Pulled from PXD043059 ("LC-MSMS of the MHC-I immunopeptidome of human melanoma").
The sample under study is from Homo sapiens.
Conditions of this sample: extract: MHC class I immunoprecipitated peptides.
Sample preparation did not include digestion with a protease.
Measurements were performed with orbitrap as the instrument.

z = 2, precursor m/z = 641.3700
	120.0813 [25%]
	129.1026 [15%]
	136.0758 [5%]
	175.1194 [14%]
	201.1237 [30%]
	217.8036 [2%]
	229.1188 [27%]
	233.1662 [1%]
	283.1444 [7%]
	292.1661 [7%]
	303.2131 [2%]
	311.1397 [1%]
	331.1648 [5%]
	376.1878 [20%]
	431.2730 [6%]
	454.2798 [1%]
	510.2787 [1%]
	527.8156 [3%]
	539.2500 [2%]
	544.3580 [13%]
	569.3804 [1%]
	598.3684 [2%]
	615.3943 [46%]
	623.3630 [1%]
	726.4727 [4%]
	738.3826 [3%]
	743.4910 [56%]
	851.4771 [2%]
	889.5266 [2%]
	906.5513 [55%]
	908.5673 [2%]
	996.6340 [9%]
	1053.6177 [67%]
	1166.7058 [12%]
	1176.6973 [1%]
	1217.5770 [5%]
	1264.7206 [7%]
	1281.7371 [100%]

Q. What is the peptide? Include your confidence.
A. DIFYKAIQKR - very high, 99%

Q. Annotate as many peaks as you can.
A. {"1281.7371": "precursor", "1053.6177": "y8", "743.4910": "y6", "906.5513": "y7", "615.3943": "y5", "201.1237": "a2", "229.1188": "b2", "120.0813": "immonium F", "376.1878": "b3", "175.1194": "y1", "544.3580": "y4", "1166.7058": "y9", "283.1444": "internal-FY-CO", "292.1661": "internal-YK", "431.2730": "y3", "136.0758": "immonium Y", "738.3826": "b6", "303.2131": "y2", "598.3684": "y5-NH3", "889.5266": "y7-NH3", "539.2500": "b4", "311.1397": "internal-FY"}

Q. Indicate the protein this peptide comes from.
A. Lanosterol 14-alpha demethylase (CYP51A1, Q16850), residues 268 to 277.

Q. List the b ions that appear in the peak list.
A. b2, b3, b4 and b6.

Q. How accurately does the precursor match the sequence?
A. Theory gives m/z 641.3693; the error is then +1.0 ppm.

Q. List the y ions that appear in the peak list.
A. y1, y2, y3, y4, y5, y6, y7, y8 and y9.